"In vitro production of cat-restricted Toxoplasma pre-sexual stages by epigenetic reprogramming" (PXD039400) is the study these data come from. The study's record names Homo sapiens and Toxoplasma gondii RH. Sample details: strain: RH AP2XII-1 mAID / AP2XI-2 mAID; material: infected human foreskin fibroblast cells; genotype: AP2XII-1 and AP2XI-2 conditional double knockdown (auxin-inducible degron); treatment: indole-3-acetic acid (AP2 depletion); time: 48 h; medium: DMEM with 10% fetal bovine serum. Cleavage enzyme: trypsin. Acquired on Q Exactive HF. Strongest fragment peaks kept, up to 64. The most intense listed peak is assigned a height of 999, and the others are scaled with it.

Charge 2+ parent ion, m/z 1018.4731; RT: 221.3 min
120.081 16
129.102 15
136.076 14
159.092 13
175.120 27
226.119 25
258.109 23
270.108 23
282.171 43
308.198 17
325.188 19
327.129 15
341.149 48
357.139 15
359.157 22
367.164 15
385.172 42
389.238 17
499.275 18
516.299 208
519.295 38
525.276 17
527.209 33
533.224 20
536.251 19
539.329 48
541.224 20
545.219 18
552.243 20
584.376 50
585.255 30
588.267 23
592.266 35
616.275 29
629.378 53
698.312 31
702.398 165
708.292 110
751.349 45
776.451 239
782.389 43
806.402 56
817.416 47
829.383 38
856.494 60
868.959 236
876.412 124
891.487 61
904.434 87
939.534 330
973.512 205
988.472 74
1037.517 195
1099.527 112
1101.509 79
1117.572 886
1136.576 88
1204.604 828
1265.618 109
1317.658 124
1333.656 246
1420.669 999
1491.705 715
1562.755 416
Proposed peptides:
1. GEASEAASESPEDFLPMLR [99%]
PTMs: none | Monoisotopic mass: 2034.9204 Da | Error: +5.5 ppm | Share of listed intensity explained: 62% | Backbone bonds with an ion: 12 of 18 | From protein: CDK5 regulatory subunit-associated (BN1205_094710, V4ZIH3) | Organism: Toxoplasma gondii | Measured neutral mass: 2034.932 Da | Order not shown by the fragments: G1-A3, S4-E5, P11-E12, P16-L18
Matched peaks: 120.081 = F immonium; 175.120 = y(1); 258.109 = b(3); 327.129 = b(4)-H2O; 359.157 = int. ASEA; 499.275 = y(4)-NH3; 516.299 = y(4); 527.209 = b(6)-H2O; 545.219 = b(6); 629.378 = y(5); 776.451 = y(6); 891.487 = y(7); 1117.572 = y(9); 1204.604 = y(10); 1333.656 = y(11); 1420.669 = y(12); 1491.705 = y(13); 1562.755 = y(14)